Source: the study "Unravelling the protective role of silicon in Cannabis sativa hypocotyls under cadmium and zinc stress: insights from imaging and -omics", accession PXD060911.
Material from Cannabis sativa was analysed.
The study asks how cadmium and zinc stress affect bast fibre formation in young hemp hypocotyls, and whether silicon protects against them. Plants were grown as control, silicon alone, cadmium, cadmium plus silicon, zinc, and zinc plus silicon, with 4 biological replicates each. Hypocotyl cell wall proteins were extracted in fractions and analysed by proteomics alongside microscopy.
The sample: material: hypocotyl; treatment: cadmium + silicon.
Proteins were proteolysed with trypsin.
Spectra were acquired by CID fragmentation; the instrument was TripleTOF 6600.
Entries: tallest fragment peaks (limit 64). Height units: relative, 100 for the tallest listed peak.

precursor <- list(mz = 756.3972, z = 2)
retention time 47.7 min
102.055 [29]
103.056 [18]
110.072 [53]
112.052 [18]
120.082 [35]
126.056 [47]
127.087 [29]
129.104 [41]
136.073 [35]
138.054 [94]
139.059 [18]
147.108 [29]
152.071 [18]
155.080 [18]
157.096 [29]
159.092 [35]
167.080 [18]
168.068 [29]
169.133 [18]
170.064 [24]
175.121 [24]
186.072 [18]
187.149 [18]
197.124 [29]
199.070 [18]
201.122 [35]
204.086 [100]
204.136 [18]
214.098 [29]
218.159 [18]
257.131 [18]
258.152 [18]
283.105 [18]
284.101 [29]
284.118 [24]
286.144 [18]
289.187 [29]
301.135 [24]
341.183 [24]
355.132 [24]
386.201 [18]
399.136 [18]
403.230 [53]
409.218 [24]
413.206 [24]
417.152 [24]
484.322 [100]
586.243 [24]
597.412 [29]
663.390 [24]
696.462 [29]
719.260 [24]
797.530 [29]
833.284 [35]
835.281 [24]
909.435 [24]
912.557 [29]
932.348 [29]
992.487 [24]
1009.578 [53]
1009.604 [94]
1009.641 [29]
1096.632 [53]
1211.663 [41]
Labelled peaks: 175.121 y1, 484.322 y4, 597.412 y5, 797.530 y7, 912.557 y8, 1009.604 y9, 1096.632 y10, 1211.663 y11, 301.135 b2, 284.101 b2-NH3, 399.136 b3-NH3, 413.206 int PDTV, 159.092 W immonium
Candidate peptides:
  WNDSPDTVIPVIR (very strong, 99%)
Mods: none | Calculated mass: 1510.7780 Da | Mass error: +1.2 ppm | Intensity explained: 26% | Stretches of unproven order: W1-N2, T7-V8, P10-I12